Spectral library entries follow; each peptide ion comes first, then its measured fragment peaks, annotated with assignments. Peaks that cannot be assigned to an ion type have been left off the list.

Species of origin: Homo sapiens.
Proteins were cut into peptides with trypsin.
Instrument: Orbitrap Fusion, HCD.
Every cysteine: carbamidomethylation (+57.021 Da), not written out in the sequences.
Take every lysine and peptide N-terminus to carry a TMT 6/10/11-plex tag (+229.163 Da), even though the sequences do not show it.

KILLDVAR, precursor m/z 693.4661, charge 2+
175.119 ... 42 (y1); 230.170 ... 36 (tag ion); 345.224 ... 100 (y3); 460.252 ... 5 (y4); 521.358 ... 35 (b5^2);
570.891 ... 15 (b6^2); 587.428 ... 19 (b1); 606.412 ... 15 (b7^2); 684.460 ... 9 (p-H2O^2); 684.955 ... 57 (p-NH3^2);
686.417 ... 7 (y6); 700.509 ... 10 (b2); 799.504 ... 11 (y7); 813.598 ... 11 (b3); 926.683 ... 9 (b4);
1041.708 ... 100 (b5); 1140.777 ... 10 (b6); 1211.810 ... 19 (b7)
Estimated confidence: firm, 99%

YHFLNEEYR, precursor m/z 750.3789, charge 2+
110.071 ... 21 (immonium H); 112.087 ... 6 (immonium R-NH3); 120.081 ... 9 (immonium F); 136.076 ... 13 (immonium Y); 158.092 ... 11 (y1-NH3);
175.119 ... 48 (y1); 230.170 ... 100 (tag ion); 285.134 ... 7 (internal HF); 321.155 ... 18 (y2-NH3); 338.182 ... 96 (y2);
365.238 ... 36 (a1); 373.135 ... 6 (internal NEE); 393.233 ... 63 (b1); 452.747 ... 12 (b5^2); 467.223 ... 23 (y3);
502.299 ... 18 (a2); 517.269 ... 20 (b6^2); 530.292 ... 55 (b2); 554.266 ... 14 (y8^2); 581.791 ... 18 (b7^2);
649.369 ... 12 (a3); 677.362 ... 38 (b3); 710.310 ... 15 (y5); 741.368 ... 7 (p-H2O^2); 741.868 ... 29 (p-NH3^2);
790.446 ... 28 (b4); 823.395 ... 33 (y6); 904.488 ... 24 (b5); 970.463 ... 63 (y7); 1033.531 ... 27 (b6);
1090.499 ... 7 (y8-NH3); 1107.522 ... 97 (y8); 1134.574 ... 14 (a7); 1162.573 ... 54 (b7)
Estimated confidence: firm, 99%